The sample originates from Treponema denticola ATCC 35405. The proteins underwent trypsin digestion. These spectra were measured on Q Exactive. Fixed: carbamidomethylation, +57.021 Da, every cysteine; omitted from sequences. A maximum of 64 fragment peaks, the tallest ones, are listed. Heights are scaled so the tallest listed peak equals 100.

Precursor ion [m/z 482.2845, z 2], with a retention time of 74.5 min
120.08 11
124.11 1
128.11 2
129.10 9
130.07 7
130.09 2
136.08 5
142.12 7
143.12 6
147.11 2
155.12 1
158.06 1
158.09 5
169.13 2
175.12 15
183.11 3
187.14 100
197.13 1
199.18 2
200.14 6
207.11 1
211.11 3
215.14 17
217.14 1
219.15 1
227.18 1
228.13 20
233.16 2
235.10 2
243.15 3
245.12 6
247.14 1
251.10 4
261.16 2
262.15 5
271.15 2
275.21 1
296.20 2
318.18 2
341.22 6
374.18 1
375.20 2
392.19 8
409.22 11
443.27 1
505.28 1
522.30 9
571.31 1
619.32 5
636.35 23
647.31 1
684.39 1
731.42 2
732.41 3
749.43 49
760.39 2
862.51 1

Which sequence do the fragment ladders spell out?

Given a precursor m/z of 482.2845 and a charge of 2+, the neutral mass equals 962.554 Da.

y ions in order from the C-terminus, measured from water plus a proton (19.018):
y1 175.12: +156.10 = R
y2 262.15: +87.03 = S
y3 409.22: +147.07 = F
y4 522.30: +113.08 = L/I
y5 636.35: +114.05 = N
y6 749.43: +113.08 = L/I
y7 862.51: +113.08 = L/I
Taking the last y ion from MH+ leaves 101.05 = T

The spectrum is assigned to TILNIFSR, calculated mass 962.555 Da. Caveat: nothing in these steps tells L from I.

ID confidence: 99%
Peak labels: [(175.12, "y1 +R"), (262.15, "y2 +S"), (409.22, "y3 +F"), (522.30, "y4 +I"), (636.35, "y5 +N"), (749.43, "y6 +L"), (862.51, "y7 +I"), (215.14, "b2 +TI"), (158.09, "y1-17"), (245.12, "y2-17"), (392.19, "y3-17"), (505.28, "y4-17"), (619.32, "y5-17"), (731.42, "y6-18"), (732.41, "y6-17"), (197.13, "b2-18"), (187.14, "a2"), (199.18, "IL-28 internal"), (200.14, "LN-28 internal"), (227.18, "IL internal"), (228.13, "LN internal"), (233.16, "IF-28 internal"), (261.16, "IF internal"), (341.22, "ILN internal"), (375.20, "NIF internal"), (120.08, "imm(F)")]